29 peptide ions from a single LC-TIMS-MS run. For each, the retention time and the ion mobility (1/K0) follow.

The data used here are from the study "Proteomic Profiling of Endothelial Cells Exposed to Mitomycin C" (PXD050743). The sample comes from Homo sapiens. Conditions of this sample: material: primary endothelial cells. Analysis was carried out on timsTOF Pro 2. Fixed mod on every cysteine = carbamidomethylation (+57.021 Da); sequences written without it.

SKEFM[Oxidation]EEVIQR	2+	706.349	15.2	0.991
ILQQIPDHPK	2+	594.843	15.4	0.937
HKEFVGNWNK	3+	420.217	11.8	0.749
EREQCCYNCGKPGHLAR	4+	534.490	7.4	0.833
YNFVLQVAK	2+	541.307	37.4	0.896
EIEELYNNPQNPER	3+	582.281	21.5	0.878
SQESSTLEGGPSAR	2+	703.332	9.8	0.970
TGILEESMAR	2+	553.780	23.8	0.866
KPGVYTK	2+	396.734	6.0	0.779
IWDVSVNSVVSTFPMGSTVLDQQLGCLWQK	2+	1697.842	62.7	1.507
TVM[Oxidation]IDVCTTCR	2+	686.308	20.9	0.959
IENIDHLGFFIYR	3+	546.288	51.6	0.809
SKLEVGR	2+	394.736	7.5	0.744
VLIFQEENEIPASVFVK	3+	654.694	57.2	0.938
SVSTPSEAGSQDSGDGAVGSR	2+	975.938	10.4	1.098
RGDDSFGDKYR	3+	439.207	8.3	0.781
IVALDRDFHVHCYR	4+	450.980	23.8	0.761
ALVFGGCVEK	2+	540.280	26.2	0.861
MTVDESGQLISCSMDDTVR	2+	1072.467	38.0	1.207
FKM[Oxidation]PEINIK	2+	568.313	21.9	0.889
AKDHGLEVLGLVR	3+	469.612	33.7	0.778
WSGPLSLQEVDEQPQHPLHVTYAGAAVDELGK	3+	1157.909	48.6	1.190
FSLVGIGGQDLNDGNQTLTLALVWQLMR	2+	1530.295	64.1	1.473
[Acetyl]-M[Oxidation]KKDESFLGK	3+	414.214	14.3	0.797
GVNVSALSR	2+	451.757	17.1	0.805
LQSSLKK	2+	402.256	6.2	0.771
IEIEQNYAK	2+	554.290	16.0	0.888
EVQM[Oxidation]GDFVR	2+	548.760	14.3	0.878
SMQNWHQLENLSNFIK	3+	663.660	50.9	0.839